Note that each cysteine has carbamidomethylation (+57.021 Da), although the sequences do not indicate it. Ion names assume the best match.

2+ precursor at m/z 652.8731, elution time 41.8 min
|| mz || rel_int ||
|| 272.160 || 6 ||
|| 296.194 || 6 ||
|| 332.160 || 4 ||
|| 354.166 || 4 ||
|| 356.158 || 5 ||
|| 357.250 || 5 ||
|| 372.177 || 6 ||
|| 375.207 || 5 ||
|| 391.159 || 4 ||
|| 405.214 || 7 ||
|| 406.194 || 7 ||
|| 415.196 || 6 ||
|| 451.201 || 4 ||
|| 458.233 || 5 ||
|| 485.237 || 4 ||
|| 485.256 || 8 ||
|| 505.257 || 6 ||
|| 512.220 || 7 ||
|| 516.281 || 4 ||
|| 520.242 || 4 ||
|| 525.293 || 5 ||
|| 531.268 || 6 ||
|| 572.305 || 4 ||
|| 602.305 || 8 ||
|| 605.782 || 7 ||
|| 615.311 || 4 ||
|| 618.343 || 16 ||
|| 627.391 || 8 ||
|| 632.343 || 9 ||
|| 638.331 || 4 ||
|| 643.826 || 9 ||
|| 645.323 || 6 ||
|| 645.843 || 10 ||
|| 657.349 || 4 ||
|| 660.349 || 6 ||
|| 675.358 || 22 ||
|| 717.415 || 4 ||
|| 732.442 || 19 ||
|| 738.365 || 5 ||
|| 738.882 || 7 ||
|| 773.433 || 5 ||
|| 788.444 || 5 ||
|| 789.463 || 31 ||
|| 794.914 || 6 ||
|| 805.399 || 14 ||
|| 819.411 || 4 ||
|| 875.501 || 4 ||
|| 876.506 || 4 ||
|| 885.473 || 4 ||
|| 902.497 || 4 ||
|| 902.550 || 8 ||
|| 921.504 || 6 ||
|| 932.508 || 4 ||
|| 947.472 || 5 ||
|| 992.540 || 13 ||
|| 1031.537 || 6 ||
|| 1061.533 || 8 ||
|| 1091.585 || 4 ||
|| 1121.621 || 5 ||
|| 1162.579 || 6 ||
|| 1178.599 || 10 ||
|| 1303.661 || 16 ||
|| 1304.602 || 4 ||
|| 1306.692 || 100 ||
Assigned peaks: 732.442 -> y6, 789.463 -> y7 +G, 902.550 -> y8 +L, 525.293 -> y9++ +M[+15.9949], 516.281 -> b5
Candidate: IAAM[+15.9949]LGPSFLLR (strong, 90%)
Elemental formula: C60H101N15O15S | Monoisotopic mass: 1303.7322 Da | Mass error: -0.4 ppm | Share of listed intensity explained: 12% | Bonds covered: 4 of 11 | Protein's organism: Caulobacter vibrioides | Order taken from the database: I1-A3, P7-R12

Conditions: In terms of species, the sample is from Caulobacter vibrioides NA1000. Conditions of this sample: strain: NA1000; material: whole cells. The digesting enzyme was trypsin. The mass spectrometer was timsTOF Pro.